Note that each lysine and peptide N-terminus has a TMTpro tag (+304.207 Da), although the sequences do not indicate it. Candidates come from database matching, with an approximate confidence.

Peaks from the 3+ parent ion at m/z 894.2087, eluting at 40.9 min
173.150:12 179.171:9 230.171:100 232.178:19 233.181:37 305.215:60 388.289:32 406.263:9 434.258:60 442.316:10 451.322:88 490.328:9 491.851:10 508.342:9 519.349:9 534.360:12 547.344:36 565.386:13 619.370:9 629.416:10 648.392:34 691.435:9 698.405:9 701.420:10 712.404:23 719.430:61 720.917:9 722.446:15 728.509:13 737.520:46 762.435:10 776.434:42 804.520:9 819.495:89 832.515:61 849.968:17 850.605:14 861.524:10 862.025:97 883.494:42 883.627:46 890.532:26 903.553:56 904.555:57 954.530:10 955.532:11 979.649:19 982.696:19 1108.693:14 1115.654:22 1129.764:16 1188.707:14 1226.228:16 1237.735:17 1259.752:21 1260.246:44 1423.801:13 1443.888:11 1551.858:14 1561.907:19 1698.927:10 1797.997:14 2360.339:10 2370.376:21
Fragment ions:
451.32,y1
305.22,intact tag
883.63,y2
737.52,b1
776.43,b8^2
712.40,b7^2
1115.65,b11^2
979.65,b3
982.70,y3
849.97,b9^2
1237.74,b5
1129.76,y4
722.45,y7^2
850.61,b2
1551.86,b8
1798.00,b10
1108.69,b4
1423.80,b7
565.39,y4^2
1443.89,y7
629.42,y5^2
1698.93,b9
442.32,y2^2
491.85,y3^2
619.37,b5^2
490.33,b3^2
Best candidate: KLEEEGEQFVKK
Probability correct: 99%
Molecular formula: C97[13C]28H206N20[15N]8O34
Mass error: +3.3 ppm
Protein's organism: Mus musculus
Observed mass: 2679.604 Da
Stretches of unproven order: G6-E7
Likely co-fragmented peptide: EITALAPSTM(+15.99)K (2+, m/z 893.52): b2 547.34, b3 648.39, b4 719.43, b5 832.52, y5 883.49, b6 903.55, y6 954.53

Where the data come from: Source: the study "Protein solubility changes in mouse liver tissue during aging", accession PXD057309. Sample species: Mus musculus. The sample: run type: fraction series; material: liver; fraction: 48. Proteins were cut into peptides with trypsin. How were the spectra acquired? On Orbitrap Exploris 480, using HCD.